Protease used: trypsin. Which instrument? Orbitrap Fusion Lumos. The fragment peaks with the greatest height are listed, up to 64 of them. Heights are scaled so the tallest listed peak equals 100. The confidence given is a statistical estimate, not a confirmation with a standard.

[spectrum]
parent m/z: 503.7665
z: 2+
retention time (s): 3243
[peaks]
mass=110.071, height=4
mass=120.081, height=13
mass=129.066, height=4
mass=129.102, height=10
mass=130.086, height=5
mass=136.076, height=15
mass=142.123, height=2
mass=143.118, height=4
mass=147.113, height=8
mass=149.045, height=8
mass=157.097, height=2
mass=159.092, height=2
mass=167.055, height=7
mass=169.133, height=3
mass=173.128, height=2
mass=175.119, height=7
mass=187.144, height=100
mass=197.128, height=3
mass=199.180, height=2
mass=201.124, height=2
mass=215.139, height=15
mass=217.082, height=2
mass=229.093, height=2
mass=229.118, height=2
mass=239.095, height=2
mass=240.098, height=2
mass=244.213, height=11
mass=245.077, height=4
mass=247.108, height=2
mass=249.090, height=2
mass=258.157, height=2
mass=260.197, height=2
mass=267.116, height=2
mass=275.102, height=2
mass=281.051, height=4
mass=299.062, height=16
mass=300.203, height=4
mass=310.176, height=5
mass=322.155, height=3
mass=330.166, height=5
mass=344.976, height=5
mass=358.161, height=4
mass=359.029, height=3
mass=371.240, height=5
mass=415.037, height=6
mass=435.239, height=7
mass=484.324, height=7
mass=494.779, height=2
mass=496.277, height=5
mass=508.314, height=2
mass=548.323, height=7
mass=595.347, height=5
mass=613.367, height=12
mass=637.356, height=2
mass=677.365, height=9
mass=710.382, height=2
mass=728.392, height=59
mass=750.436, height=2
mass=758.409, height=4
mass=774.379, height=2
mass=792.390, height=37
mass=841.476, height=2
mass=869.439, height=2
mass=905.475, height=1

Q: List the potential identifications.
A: TLDELIM[Oxidation]R [99%]

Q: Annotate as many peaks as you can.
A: a2+ 187.144 | y6-CH4SO+ 728.392 | y6+ 792.390 | b2+ 215.139 | y5-CH4SO+ 613.367 | y5+ 677.365 | y1+ 175.119 | y4-CH4SO+ 484.324 | y3+ 435.239 | y4+ 548.323 | y3-CH4SO+ 371.240 | b3+ 330.166 | internal DE 245.077 | internal LDE 358.161 | y2+ 322.155 | b2-H2O+ 197.128 | internal LD 229.118 | y7-CH4SO+ 841.476 | y6-H2O+ 774.379 | internal DE-CO 217.082 | y2-CH4SO+ 258.157 | internal LD-CO 201.124 | y7+ 905.475

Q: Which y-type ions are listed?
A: y1, y2, y3, y4, y5, y6 and y7.

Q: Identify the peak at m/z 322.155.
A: The peak at m/z 322.155 is assigned to y2+, which represents the last 2 residues (MR), charge 1+.

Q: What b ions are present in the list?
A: b2 and b3.

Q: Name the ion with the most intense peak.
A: Peak at m/z 187.144, assigned a2+: the first 2 residues (TL), charge 1+, minus CO.